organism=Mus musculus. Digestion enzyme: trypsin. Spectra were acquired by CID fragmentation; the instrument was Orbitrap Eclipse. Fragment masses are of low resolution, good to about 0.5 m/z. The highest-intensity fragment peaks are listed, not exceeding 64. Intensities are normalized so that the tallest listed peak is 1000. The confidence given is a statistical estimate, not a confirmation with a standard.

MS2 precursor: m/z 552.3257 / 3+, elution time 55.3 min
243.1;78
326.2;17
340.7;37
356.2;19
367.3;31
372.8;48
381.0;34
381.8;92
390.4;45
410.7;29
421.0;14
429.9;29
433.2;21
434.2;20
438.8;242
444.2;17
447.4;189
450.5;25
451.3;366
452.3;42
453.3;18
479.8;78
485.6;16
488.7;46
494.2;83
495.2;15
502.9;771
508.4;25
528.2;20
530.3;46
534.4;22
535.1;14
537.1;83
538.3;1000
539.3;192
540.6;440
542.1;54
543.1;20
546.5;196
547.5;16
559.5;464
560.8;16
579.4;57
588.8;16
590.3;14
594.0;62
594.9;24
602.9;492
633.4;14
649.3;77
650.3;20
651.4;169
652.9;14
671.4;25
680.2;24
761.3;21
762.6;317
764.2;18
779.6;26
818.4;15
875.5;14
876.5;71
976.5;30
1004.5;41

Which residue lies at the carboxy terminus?
Lysine [K].

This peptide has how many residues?
The peptide has 9 residues.

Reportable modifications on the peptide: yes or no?
Yes. To report: a TMTpro tag on the N-terminus and a TMTpro tag on K9.

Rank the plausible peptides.
[+304.2071]-ENTLNQLSK[+304.2071]
Probability correct: 0.99

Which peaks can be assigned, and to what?
372.8	b4-H2O 2+
390.4	y4 2+
429.9	b5-H2O 2+
447.4	y5 2+
451.3	y1
452.3	y1 M+1
494.2	b6-H2O 2+ or b6-NH3 2+
502.9	b6 2+
530.3	b2-H2O
538.3	y2
539.3	y2 M+1
546.5	p-H2O 3+
559.5	b7 2+
602.9	b8 2+
649.3	b3
650.3	b3 M+1
651.4	y3
779.6	y4
876.5	b5
1004.5	b6